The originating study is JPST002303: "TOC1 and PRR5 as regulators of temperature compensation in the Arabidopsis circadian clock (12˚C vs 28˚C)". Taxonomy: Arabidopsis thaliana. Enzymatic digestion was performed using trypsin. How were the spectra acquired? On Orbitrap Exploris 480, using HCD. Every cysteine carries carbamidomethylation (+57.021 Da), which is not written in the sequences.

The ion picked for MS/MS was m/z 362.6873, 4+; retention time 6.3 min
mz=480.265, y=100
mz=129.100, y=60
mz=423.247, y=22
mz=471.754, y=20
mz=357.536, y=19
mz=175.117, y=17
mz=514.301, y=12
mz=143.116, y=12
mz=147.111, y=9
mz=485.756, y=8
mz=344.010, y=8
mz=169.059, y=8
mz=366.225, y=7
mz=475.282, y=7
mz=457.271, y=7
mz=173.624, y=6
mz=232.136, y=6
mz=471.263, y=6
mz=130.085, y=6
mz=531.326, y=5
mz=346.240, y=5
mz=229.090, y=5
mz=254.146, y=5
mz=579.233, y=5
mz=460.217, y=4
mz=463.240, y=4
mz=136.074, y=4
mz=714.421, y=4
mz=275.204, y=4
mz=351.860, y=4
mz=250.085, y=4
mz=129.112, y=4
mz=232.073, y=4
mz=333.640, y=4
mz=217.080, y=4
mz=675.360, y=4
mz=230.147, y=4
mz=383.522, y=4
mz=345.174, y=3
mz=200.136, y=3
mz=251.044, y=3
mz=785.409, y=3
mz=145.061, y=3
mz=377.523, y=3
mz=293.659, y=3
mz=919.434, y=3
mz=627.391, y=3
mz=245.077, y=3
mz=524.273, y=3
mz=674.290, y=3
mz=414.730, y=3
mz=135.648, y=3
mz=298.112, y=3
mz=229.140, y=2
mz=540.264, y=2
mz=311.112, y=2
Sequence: EGITKDEAEEAKK
Confidence: 0.99
Elemental formula: C60H102N16O25
Mass error: -0.1 ppm
Share of listed intensity explained: 28%
Bond coverage: 7 of 12
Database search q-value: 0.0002
Precursor neutral mass: 1446.720 Da
Order not shown by the fragments: E1-I3, T4-K5, D6-E7, A8-E9
Interpreted peaks: y(1) at 147.111; y(2) at 275.204; y(3) at 346.240; y(3)^2 at 173.624; y(4) at 475.282; y(6) at 675.360; y(8) at 919.434; y(8)^2 at 460.217; y(10)^3 at 383.522; y(1)-H2O at 129.100; y(1)-NH3 at 130.085; y(4)-H2O at 457.271; y(4)-H2O^2 at 229.140; y(5)-H2O^2 at 293.659; b(2)-H2O at 169.059